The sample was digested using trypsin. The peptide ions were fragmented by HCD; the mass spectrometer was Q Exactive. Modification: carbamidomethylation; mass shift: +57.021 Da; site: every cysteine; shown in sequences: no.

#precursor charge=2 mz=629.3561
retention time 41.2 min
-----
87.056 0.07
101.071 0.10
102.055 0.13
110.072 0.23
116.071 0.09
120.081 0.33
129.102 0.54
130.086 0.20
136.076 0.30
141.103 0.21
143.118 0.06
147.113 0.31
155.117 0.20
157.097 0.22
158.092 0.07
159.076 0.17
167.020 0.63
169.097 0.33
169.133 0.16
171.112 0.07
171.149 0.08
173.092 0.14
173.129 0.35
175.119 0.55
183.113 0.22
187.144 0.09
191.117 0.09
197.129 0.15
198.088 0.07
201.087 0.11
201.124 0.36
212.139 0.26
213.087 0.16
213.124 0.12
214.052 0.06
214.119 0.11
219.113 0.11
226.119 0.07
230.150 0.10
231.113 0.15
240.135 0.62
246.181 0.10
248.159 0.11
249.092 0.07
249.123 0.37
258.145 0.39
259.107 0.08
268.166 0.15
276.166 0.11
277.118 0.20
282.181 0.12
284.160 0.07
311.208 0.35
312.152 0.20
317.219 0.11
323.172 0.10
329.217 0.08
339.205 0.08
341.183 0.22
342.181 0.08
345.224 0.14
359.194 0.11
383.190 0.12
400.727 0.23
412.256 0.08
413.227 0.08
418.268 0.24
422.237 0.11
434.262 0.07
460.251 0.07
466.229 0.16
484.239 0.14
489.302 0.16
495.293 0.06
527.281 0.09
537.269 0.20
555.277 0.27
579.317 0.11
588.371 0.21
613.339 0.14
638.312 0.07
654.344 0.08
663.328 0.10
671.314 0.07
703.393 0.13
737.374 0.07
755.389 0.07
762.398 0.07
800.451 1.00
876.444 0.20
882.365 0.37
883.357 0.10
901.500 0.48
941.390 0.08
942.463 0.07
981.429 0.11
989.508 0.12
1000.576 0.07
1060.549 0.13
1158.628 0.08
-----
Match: VGTVTPDVATAVK (confident)
Modifications: none | Monoisotopic mass: 1256.6976 Da | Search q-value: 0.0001 | Order taken from the database: none
Fragment assignments: 129.102 [a2], 130.086 [y1-NH3], 147.113 [y1], 157.097 [b2], 230.150 [a3], 240.135 [b3-H2O], 246.181 [y2], 258.145 [b3], 317.219 [y3], 339.205 [b4-H2O], 359.194 [internal GTVT], 383.190 [internal PDVA], 400.727 [y8 2+], 418.268 [y4], 484.239 [internal PDVAT], 489.302 [y5], 555.277 [internal PDVATA], 588.371 [y6], 703.393 [y7], 800.451 [y8], 901.500 [y9], 1000.576 [y10], 1158.628 [y12]